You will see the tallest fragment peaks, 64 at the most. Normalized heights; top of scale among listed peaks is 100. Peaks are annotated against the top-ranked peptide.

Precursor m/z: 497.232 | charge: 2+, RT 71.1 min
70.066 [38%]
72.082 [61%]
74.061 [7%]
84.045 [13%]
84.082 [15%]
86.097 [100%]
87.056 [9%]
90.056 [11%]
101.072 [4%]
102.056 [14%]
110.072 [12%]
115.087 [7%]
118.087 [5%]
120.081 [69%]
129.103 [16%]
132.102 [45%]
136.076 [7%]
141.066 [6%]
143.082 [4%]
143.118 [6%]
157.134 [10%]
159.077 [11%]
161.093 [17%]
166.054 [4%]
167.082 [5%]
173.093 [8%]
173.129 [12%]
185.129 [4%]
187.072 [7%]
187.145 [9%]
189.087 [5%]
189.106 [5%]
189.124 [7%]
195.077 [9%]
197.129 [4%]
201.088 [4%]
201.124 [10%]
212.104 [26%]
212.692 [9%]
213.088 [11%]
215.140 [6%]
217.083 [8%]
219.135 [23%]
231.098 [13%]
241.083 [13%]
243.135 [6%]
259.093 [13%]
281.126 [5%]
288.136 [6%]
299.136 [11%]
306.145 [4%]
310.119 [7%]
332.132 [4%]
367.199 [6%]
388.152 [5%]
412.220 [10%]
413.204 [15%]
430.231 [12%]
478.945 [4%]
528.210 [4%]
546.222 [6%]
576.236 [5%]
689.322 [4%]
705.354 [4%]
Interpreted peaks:
132.102 → y1+ +L
219.135 → y2+ +S
430.231 → y4+ +PN
259.093 → b2+ +EE
201.124 → y2-H2O+
412.220 → y4-H2O+
413.204 → y4-NH3+
241.083 → b2-H2O+
388.152 → b3-H2O+
546.222 → b5-H2O+
102.056 → a1+
231.098 → a2+
141.066 → int(GT-H2O)
159.077 → int(GT)
212.104 → int(PN)
281.126 → int(PNS-H2O)
288.136 → int(FGT-H2O)
299.136 → int(PNS)
306.145 → int(FGT)
70.066 → immonium P
74.061 → immonium T
84.045 → immonium E-H2O
86.097 → immonium L/I
87.056 → immonium N
120.081 → immonium F
Hits:
- EEFGTPNSL | very strong, 99%
Modifications: none
Molecular formula: C43H64N10O17
Theoretical neutral mass: 992.4451 Da
Bond coverage: 4 of 8
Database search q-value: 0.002
Taxon: Homo sapiens
Observed mass: 992.449 Da

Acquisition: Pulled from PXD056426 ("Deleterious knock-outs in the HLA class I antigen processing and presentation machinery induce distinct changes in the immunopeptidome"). The biological source of the sample is Homo sapiens. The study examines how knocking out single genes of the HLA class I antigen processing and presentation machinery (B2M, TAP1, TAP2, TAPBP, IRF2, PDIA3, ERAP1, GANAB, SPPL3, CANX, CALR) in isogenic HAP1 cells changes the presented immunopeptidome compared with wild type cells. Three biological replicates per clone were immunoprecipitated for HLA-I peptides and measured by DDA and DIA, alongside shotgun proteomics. There was no protease digestion in this experiment. MS instrument: Q Exactive HF | fragmentation: HCD.